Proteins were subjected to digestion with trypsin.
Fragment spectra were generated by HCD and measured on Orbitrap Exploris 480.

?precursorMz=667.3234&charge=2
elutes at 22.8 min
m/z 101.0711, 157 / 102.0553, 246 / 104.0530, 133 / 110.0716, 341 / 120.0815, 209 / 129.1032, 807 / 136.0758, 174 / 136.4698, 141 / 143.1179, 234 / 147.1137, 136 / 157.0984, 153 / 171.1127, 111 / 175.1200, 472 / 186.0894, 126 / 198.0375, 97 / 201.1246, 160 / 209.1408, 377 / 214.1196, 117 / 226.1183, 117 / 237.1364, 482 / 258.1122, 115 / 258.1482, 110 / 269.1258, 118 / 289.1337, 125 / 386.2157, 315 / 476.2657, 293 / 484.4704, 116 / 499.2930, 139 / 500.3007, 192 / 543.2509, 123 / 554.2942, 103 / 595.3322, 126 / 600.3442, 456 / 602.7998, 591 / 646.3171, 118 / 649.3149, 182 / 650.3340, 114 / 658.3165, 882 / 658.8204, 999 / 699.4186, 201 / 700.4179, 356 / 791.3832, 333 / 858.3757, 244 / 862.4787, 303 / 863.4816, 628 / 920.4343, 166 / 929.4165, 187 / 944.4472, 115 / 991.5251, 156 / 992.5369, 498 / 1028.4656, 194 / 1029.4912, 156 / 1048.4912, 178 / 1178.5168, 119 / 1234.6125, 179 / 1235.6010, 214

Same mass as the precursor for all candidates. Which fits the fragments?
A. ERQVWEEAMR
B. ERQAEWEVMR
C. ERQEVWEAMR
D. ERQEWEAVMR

Option D: ERQEWEAVMR.

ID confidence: 0.99
Marked peaks: 101.0711 [Q immonium]; 102.0553 [a1]; 104.0530 [M immonium]; 175.1200 [y1]; 269.1258 [b2-NH3]; 289.1337 [y2-NH3]; 386.2157 [a3]; 476.2657 [y4]; 543.2509 [b4]; 602.7998 [y9++]; 658.3165 [prec-H2O++]; 658.8204 [prec-H2O++ iso1]; 791.3832 [y6]; 858.3757 [b6]; 920.4343 [y7]; 929.4165 [b7]; 1028.4656 [b8]; 1048.4912 [y8]